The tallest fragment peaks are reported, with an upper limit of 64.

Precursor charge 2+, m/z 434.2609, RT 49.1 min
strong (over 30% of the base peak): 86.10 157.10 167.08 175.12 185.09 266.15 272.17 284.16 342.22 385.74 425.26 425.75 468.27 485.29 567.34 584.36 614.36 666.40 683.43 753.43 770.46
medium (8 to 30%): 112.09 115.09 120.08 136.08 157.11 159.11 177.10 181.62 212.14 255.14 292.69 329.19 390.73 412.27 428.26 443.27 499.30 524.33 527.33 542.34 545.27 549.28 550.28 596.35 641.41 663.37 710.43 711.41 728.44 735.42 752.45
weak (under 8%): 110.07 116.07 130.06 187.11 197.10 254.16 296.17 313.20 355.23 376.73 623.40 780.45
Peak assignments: y1 at 175.12, y2 at 272.17, y4 at 485.29, y5 at 584.36, y5^2+ at 292.69, y6 at 683.43, y6^2+ at 342.22, y7 at 770.46, y7^2+ at 385.74, b2 at 185.09, b3 at 284.16, b6 at 596.35, y1-H2O at 157.11, y2-H2O at 254.16, y2-NH3 at 255.14, y4-NH3 at 468.27, y5-NH3 at 567.34, y6-NH3 at 666.40, y7-H2O at 752.45, y7-NH3 at 753.43, y7-H2O^2+ at 376.73, b2-H2O at 167.08, b3-H2O at 266.15, a2 at 157.10, precursor-H2O^2+ at 425.26, precursor-NH3^2+ at 425.75, int. SV-CO at 159.11, int. SV at 187.11, int. VGR at 313.20, int. VVGR at 412.27, imm R-NH3 at 112.09
Candidates:
* PSVVGRPR (prob. 99%)
Mods: none | Elemental formula: C37H66N14O10 | Theoretical neutral mass: 866.5086 Da | Mass error: -1.6 ppm | Intensity explained: 70% | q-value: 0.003 | Measured neutral mass: 866.507 Da | Specificity: one end was not made by the enzyme

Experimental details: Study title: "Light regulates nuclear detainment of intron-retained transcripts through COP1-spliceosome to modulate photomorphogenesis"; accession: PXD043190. Sample organism: Arabidopsis thaliana. Recorded for this sample: genotype: DCS3 overexpression (HA tag); treatment: immunoprecipitation bait DCS3 (HA tag). Digestion of the proteins employed trypsin. Fragmentation was carried out by HCD, with Orbitrap Fusion as the instrument.